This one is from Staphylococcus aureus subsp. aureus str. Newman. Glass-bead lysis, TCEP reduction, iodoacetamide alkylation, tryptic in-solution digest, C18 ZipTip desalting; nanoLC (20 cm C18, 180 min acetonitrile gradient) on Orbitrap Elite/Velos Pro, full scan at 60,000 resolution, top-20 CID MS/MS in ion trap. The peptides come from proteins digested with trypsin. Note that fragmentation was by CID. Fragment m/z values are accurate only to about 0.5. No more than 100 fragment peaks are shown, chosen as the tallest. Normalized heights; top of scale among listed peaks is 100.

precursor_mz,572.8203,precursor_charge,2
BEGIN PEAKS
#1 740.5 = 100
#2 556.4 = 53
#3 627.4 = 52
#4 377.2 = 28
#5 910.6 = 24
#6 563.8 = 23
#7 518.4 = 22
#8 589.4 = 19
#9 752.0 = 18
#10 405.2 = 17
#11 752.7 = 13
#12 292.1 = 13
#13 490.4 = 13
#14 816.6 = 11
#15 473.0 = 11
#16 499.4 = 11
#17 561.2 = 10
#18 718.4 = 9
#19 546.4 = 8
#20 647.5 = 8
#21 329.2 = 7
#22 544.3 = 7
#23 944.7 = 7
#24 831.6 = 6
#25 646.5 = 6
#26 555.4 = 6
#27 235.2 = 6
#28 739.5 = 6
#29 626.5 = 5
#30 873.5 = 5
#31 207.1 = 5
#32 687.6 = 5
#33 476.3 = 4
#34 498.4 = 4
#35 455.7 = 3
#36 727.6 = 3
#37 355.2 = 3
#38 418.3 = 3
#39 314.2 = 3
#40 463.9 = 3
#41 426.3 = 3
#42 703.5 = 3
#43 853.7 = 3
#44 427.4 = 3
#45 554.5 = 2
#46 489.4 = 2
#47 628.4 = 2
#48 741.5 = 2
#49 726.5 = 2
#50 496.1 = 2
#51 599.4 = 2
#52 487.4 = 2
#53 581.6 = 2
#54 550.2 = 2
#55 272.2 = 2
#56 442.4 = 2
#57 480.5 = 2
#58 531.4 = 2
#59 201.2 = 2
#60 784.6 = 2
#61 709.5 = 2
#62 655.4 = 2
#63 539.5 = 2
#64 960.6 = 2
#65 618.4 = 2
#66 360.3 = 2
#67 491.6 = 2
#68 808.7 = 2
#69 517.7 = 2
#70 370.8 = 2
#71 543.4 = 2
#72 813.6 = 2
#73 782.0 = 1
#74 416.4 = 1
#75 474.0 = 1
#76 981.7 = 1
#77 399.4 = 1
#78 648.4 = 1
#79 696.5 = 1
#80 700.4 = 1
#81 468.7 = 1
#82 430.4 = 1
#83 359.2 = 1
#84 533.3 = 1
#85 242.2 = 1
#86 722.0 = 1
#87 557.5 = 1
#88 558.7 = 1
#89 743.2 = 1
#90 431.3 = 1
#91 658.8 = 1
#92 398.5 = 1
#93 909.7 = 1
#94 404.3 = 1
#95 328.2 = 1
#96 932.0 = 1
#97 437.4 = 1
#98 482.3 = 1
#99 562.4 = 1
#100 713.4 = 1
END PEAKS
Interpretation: YAGILAGGIGSR(+10) - 99%
Mods: a heavy SILAC label on R12; Chemical formula: C44[13C]6H83N11[15N]4O15; Calculated mass: 1143.6276 Da; Mass error: -1.3 ppm; Share of listed intensity explained: 65%; Cleavages seen: 9 of 11; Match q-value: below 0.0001; Measured neutral mass: 1143.626 Da
Interpreted peaks: y8 (740.5), y6 (556.4), y7 (627.4), a4 (377.2), y10 (910.6), p-H2O 2+ (563.8), b5 (518.4), b6 (589.4), b4 (405.2), b3 (292.1), a5 (490.4), b9 (816.6), y5 (499.4), y3 (329.2), b7 (646.5), b2 (235.2), b10 (873.5), a2 (207.1), y7 2+ (314.2), b8 (703.5), y9 (853.7), y8 isotope (741.5), y2 (272.2), y4 (442.4), y6 isotope (557.5)